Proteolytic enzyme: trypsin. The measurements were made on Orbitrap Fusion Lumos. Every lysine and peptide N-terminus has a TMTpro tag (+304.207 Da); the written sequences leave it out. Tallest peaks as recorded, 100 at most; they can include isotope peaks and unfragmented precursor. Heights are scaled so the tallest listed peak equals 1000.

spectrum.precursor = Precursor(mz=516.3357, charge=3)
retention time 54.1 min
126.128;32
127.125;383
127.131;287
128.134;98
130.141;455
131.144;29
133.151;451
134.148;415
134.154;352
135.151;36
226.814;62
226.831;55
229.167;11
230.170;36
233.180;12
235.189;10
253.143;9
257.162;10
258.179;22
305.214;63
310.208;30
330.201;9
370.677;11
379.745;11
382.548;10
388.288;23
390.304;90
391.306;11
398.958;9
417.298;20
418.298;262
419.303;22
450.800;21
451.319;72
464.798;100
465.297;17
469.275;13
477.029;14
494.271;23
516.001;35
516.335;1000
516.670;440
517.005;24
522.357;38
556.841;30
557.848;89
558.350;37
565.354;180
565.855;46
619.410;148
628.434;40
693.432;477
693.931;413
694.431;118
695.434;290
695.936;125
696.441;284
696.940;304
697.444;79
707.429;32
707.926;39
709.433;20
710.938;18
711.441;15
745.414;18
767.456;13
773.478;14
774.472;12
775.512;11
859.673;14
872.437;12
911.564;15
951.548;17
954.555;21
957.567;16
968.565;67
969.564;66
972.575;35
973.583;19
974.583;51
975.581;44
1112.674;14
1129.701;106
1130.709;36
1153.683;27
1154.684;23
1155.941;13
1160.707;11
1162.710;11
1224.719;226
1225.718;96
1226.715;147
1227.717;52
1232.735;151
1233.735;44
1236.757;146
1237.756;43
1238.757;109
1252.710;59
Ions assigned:
m/z 516.335: precursor(3+)
m/z 130.141: tag reporter
m/z 133.151: tag reporter
m/z 516.670: precursor(3+) M+1
m/z 134.148: tag reporter
m/z 127.125: tag reporter
m/z 134.154: tag reporter
m/z 127.131: tag reporter
m/z 418.298: b1
m/z 565.354: y8(2+)
m/z 619.410: y3
m/z 1129.701: y8
m/z 464.798: b6(2+)
m/z 128.134: tag reporter
m/z 390.304: a1
m/z 451.319: y1
m/z 305.214: cleaved tag
m/z 565.855: y8(2+) M+1
m/z 628.434: b3
m/z 522.357: y2
m/z 1130.709: y8 M+1
m/z 135.151: tag reporter
m/z 126.128: tag reporter
m/z 310.208: y3(2+)
m/z 556.841: y8-NH3(2+)
m/z 131.144: tag reporter
m/z 517.005: precursor(3+) M+2
m/z 419.303: b1 M+1
m/z 465.297: b6(2+) M+1
m/z 911.564: b6-NH3
m/z 1112.674: y8-NH3
m/z 775.512: y4
m/z 379.745: y4-NH3(2+)
m/z 391.306: a1 M+1
Sequence: LPLGSRPAK (firm)
Modified residues: only the fixed ones; Formula: C58[13C]14H125N15[15N]4O17; Monoisotopic mass: 1545.9852 Da; Precursor mass error: +0.1 ppm; Intensity explained: 55%; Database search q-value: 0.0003; Precursor neutral mass: 1545.985 Da; Order taken from the database: P2-L3, G4-S5